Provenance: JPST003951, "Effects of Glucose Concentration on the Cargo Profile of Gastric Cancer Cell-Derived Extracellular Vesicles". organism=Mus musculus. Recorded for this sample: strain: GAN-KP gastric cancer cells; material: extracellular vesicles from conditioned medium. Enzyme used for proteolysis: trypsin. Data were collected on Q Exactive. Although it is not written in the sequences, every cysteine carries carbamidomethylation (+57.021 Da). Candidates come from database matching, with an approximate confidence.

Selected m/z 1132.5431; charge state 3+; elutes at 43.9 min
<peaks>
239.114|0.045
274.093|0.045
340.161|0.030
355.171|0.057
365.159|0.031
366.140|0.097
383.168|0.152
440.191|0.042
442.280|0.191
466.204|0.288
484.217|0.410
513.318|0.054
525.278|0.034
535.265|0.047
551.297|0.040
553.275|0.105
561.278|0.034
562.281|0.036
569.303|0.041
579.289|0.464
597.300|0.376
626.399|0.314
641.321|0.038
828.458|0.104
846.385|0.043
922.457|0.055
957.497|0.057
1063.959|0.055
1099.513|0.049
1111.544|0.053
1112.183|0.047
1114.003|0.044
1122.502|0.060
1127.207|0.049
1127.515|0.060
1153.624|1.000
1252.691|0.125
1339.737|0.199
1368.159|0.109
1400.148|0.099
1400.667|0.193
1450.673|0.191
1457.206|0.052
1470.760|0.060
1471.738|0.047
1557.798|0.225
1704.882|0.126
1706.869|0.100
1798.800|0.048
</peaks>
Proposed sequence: SGTHTLPVEQGDM(ox)QGHFSMSVPVESDIAPVAR
Assignment confidence: fairly high
Mods: oxidation on M13
Calculated monoisotopic mass: 3394.5922 Da
Precursor mass error: +4.5 ppm
Matched intensity: 76%
Protein match: Alpha-2-macroglobulin (A2M, Q7SIH1)
Protein positions: 508-539
Protein's organism: Bos taurus
Observed mass: 3394.607 Da
Order not fixed by the main ion series: S1-H4, P7-E9, Q10-H16, P22-V23, S25-D26, P29-R32
Peaks accounted for:
mz,ion
1153.62,y11
579.29,b6-H2O
484.22,b5
597.30,b6
626.40,y6
466.20,b5-H2O
1557.80,y15
1339.74,y13
442.28,y4
383.17,b4
1704.88,y16
1252.69,y12
1368.16,y26-CH4SO++
828.46,y8
1400.15,y26++
1470.76,y14
355.17,a4
957.50,y9
1063.96,b20-NH3++
922.46,b9
513.32,y5
239.11,int. TH
846.39,b16++
569.30,a6
365.16,b4-H2O
340.16,int. THT